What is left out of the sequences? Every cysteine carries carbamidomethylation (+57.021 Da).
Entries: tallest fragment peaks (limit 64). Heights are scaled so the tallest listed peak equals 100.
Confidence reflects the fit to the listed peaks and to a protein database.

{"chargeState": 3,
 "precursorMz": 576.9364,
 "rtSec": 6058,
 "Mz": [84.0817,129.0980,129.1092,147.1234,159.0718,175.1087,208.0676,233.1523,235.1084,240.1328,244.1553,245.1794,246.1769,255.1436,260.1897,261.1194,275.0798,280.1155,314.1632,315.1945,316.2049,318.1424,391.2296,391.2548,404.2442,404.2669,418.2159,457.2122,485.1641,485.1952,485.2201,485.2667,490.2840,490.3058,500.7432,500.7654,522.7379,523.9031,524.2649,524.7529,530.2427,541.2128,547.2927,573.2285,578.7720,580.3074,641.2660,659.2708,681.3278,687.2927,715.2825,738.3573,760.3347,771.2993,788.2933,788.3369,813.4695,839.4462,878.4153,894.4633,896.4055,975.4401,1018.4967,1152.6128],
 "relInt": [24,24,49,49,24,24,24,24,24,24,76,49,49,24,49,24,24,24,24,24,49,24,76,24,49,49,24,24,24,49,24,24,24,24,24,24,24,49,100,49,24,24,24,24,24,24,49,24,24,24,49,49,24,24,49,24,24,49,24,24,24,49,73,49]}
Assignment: VAQGGCPYGTGTGGPGHR (confidence 0.90)
Modified residues: only the fixed ones; Calculated monoisotopic mass: 1727.7798 Da; Backbone bonds with an ion: 7 of 17; Protein's organism: Helicobacter pylori; Specificity: one end was not made by the enzyme; Order not shown by the fragments: V1-G4, G5-C6, G9-T10, G13-R18
Fragment assignments: 129.1092 = immonium R, 738.3573 = y8, 530.2427 = y11^2, 573.2285 = b6, 578.7720 = y12^2, 580.3074 = y6, 681.3278 = y7, 687.2927 = y14^2, 771.2993 = y16-17^2, 878.4153 = y10-18, 896.4055 = y10

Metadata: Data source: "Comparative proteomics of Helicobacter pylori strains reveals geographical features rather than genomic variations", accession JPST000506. Conditions of this sample: organism: Helicobacter pylori. Enzyme: trypsin.